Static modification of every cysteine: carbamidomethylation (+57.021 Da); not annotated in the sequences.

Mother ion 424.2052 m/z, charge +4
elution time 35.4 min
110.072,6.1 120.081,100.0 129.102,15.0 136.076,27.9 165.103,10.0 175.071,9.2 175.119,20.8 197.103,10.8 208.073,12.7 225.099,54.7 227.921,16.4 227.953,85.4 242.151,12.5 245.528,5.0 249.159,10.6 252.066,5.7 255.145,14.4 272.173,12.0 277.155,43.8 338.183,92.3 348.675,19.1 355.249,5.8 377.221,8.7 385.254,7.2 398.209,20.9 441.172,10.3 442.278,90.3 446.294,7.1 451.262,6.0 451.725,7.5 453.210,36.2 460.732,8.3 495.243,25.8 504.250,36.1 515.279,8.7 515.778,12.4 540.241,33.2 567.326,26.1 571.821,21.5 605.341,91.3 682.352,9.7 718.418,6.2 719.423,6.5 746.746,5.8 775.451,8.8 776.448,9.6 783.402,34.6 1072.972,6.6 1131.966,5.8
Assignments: y1 at 175.119 | y2 at 338.183 | y3 at 453.210 | b2 at 225.099 | b4 at 441.172 | b5 at 540.241 | b6(2+) at 348.675 | b7(2+) at 398.209 | b9(2+) at 504.250 | b9-H2O(2+) at 495.243 | a2 at 197.103 | imm H at 110.072 | imm F at 120.081 | imm Y at 136.076
Leading candidate: SHTDVRVPDFSDYR
Match confidence: very high, 99%
Modified residues: none | Formula: C73H108N22O25 | Monoisotopic mass: 1692.7856 Da | Precursor error: +3.6 ppm | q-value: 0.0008 | From protein: Cytochrome b-c1 complex subunit Rieske, mitochondrial (UQCRFS1, G5BL47) | Organism: Heterocephalus glaber | Observed mass: 1692.792 Da

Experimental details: Species listed for the study: Mus musculus and Heterocephalus glaber. Recorded for this sample: extract: in-gel tryptic digest. Proteolysis: trypsin. The instrument in this experiment was Orbitrap Exploris 480; ions were fragmented by HCD.